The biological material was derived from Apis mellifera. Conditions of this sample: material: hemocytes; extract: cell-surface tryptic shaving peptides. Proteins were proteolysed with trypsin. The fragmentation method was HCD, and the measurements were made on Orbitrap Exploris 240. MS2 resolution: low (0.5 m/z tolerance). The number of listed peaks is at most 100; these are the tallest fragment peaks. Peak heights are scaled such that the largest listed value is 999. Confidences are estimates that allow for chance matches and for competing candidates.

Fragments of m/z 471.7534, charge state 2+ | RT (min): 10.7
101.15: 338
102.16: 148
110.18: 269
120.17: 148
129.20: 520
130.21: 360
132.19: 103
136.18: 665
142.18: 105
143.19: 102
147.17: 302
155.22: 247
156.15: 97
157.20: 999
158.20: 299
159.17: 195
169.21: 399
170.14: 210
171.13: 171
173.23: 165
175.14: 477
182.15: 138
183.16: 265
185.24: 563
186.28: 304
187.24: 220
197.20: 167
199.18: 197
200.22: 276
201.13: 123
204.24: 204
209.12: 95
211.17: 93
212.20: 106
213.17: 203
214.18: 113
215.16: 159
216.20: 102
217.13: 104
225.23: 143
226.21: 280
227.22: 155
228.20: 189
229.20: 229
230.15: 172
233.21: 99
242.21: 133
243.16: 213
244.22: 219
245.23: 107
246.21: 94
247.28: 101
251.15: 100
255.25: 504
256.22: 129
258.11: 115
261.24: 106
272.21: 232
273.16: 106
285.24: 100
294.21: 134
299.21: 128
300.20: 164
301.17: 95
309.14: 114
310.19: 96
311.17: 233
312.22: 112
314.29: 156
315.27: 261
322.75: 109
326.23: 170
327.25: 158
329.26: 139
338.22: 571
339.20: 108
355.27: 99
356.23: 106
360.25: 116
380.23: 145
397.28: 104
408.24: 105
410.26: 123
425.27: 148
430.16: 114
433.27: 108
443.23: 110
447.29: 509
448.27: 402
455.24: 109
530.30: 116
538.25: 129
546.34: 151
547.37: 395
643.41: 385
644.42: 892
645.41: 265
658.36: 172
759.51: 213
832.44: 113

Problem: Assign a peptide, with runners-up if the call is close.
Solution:
- ALDPVSANR (very high, 99%)

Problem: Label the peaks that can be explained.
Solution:
157.20,a2
175.14,y1
185.24,b2
272.21,a3 or y2-17
300.20,b3
360.25,y3
397.28,b4
447.29,y4
546.34,y5
643.41,y6